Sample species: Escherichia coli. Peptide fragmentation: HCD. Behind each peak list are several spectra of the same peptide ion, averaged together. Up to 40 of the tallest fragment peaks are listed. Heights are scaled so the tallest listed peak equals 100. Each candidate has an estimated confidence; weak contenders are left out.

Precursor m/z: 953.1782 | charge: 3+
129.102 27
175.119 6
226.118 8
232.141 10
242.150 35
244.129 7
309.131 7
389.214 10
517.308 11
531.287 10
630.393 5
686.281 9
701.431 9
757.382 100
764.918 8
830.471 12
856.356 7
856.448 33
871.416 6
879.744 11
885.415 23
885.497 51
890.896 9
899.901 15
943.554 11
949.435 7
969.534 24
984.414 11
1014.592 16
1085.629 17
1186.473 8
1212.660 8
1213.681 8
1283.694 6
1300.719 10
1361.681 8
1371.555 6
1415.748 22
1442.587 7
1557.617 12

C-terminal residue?
K = lysine.

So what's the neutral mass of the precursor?
Evaluating 3 × (m/z − 1.00728) gives 2856.513 Da.

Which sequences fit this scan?
NGVM[Oxidation]IVNTSRGALIDSQAAIEALKNQK
Probability: 99%

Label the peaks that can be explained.
129.10: y1-18; 242.15: int(GAL); 389.21: y3; 517.31: y4; 630.39: y5; 701.43: y6; 764.92: y14^2; 830.47: y7; 885.50: y17^2; 943.55: y8; 1014.59: y9; 1085.63: y10; 1213.68: y11; 1283.69: y12-17; 1300.72: y12; 1415.75: y13

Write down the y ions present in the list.
y3, y4, y5, y6, y7, y8, y9, y10, y11, y12, y13, y14 and y17.

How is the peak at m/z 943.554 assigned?
mz=943.554; ion=y8; description=the last 8 residues (IEALKNQK), charge 1+

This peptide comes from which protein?
D-lactate dehydrogenase (ldhA, P52643), residues 225 to 251.